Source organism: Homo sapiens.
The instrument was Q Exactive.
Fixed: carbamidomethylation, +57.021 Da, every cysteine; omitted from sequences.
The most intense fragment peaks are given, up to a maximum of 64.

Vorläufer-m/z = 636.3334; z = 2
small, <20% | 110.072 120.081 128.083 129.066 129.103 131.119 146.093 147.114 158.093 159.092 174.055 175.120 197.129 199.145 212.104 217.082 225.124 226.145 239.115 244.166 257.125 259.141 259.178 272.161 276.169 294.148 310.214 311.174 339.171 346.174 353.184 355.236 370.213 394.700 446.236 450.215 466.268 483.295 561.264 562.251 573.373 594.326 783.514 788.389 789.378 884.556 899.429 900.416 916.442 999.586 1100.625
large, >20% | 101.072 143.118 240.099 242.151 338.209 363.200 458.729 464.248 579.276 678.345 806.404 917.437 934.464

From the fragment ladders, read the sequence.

The precursor's neutral mass is 1270.652 Da, given m/z 636.3334 and charge 2+.

Reading the y ions from the C-terminus, with water plus a proton (19.018) as the start:
y1 175.120: +156.102 = R
y2 276.169: +101.049 = T
y3 363.200: +87.031 = S
y4 464.248: +101.048 = T
y5 579.276: +115.028 = D
y6 678.345: +99.069 = V
y7 806.404: +128.059 = Q
y8 934.464: +128.060 = Q
Final y -> MH+: 337.20 = residues not identified by this step

b fragments, read from the N-terminus, starting with one proton (1.007):
b 225.124: +224.117 = residues not identified by this step
b 338.209: +113.085 = L/I
b 466.268: +128.059 = Q
b 594.326: +128.058 = Q

The steps fix [224.117 Da]LQQVDTSTR, where a mass stands for residues that they leave open. I and L are not distinguished.

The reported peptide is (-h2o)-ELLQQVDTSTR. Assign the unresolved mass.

Gap 224.117 -> (-h2o)-EL (224.116)
Whole peptide: calculated 1270.652 Da, measured 1270.652.

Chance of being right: 0.99
Fragment ions: 101.072 immonium Q; 158.093 y1-NH3; 175.120 y1; 197.129 a2; 217.082 internal-DT; 225.124 b2; 242.151 internal-LQ; 257.125 internal-QQ; 259.141 y2-NH3; 276.169 y2; 310.214 a3; 338.209 b3; 346.174 y3-NH3; 355.236 internal-LLQ; 363.200 y3; 370.213 internal-LQQ; 394.700 y7-H2O²⁺; 446.236 y4-H2O; 458.729 y8-H2O²⁺; 464.248 y4; 466.268 b4; 483.295 internal-LLQQ; 561.264 y5-H2O; 562.251 y5-NH3; 579.276 y5; 594.326 b5; 678.345 y6; 788.389 y7-H2O; 789.378 y7-NH3; 806.404 y7; 917.437 y8-NH3; 934.464 y8